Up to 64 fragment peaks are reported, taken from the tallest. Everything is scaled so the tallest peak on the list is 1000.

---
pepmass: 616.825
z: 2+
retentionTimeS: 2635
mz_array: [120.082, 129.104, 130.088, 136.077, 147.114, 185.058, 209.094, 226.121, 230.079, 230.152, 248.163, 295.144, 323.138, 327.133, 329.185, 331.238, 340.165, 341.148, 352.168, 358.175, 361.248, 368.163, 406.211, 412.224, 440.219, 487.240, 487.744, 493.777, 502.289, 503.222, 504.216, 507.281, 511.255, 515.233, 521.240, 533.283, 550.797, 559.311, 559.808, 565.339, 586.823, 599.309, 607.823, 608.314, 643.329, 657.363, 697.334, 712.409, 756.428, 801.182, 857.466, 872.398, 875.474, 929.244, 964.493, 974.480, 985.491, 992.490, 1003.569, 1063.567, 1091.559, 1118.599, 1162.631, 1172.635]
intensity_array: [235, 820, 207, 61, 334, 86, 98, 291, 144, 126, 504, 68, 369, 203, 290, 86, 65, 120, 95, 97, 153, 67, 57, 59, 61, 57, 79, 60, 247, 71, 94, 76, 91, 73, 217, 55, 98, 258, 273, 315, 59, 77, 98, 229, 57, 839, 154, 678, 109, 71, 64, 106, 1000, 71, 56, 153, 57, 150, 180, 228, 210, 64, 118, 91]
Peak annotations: 875.474 [y7], 129.104 [y1-H2O], 712.409 [y6], 248.163 [y2], 147.114 [y1], 565.339 [y5], 559.808 [y9++], 502.289 [y8++], 120.082 [immonium F], 608.314 [parent-NH3++], 521.240 [b4], 130.088 [y1-NH3], 1003.569 [y8], 361.248 [y3], 230.079 [b2], 230.152 [y2-H2O], 341.148 [b3-NH3], 872.398 [b7], 550.797 [y9-H2O++], 607.823 [parent-H2O++], 358.175 [b3], 352.168 [int(FGF)], 504.216 [b4-NH3], 515.233 [int(YFGF)], 368.163 [int(YFG)], 340.165 [b3-H2O], 857.466 [y7-H2O], 1118.599 [y9], 136.077 [immonium Y], 493.777 [y8-NH3++], 985.491 [b8]
Suggested sequence: NN(deam)KYFGFITK
Chance of being right: 55%
Other contenders: N(deam)NKYFGFITK (45%)
The fragments leave the site open.
Protein match: C-Jun-amino-terminal kinase-interacting protein 1 (MAPK8IP1, Q9UQF2) | Protein positions: 653-662 | Observed mass: 1231.635 Da

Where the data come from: This one is from Homo sapiens. The digest was prepared with trypsin. The experiment used HCD for fragmentation.